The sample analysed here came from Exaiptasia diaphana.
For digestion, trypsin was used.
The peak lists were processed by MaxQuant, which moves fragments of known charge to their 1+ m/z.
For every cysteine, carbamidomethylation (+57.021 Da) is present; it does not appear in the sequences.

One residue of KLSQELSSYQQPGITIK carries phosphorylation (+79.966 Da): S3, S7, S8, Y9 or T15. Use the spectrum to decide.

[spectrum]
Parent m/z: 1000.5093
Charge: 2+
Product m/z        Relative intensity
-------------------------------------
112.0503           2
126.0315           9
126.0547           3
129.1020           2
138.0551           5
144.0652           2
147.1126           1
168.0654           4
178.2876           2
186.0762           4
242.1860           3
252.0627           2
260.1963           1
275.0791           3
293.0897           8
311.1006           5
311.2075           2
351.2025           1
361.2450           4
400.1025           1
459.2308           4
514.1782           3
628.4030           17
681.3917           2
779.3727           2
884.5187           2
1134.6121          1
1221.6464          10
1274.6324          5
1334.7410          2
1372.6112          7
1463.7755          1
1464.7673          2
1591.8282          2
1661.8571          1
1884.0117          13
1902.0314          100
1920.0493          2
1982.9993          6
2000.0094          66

Modification site S3, peptide KLS(ph)QELSSYQQPGITIK. Localization to S3 is in line with b6 at 779.3727, y11 at 1221.6464 and y14 at 1591.8282; localization to S7 is not. A modification at S3 accounts for b6 at 779.3727, y11 at 1221.6464 and y14 at 1591.8282, whereas one at S8 does not. A modification at S3 accounts for b6 at 779.3727, y11 at 1221.6464 and y14 at 1591.8282, whereas one at Y9 does not.

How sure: firm, 99%
Fragment annotation: 129.1020 = y1-H2O; 147.1126 = y1; 242.1860 = b2; 260.1963 = y2; 311.2075 = b3-H3PO4; 361.2450 = y3; 628.4030 = y6; 681.3917 = b6-H3PO4; 779.3727 = b6; 884.5187 = y8; 1134.6121 = y10; 1221.6464 = y11; 1274.6324 = b11-H3PO4; 1334.7410 = y12; 1372.6112 = b11; 1463.7755 = y13; 1591.8282 = y14; 2000.0094 = p